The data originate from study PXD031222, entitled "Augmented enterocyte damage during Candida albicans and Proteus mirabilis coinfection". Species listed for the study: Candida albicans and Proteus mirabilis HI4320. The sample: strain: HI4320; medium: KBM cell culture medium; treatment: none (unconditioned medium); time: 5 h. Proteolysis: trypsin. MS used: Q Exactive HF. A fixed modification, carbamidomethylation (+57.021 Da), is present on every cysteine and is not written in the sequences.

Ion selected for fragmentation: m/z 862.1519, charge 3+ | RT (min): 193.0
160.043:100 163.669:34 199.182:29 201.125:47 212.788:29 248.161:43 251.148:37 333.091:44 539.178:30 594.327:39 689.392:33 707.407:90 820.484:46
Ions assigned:
- y2, 248.161
- y12²⁺, 689.392
- b2, 251.148
- b5, 594.327
- b6, 707.407
- b7, 820.484
Leading candidate: LHTIELLQQMVTQFIDLSLITK 0.90
Modified residues: none
Elemental formula: C118H198N28O34S
Monoisotopic mass: 2583.4346 Da
Precursor mass error: -0.3 ppm
Share of listed intensity explained: 48%
Cleavages seen: 6 of 21
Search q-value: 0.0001
Measured neutral mass: 2583.434 Da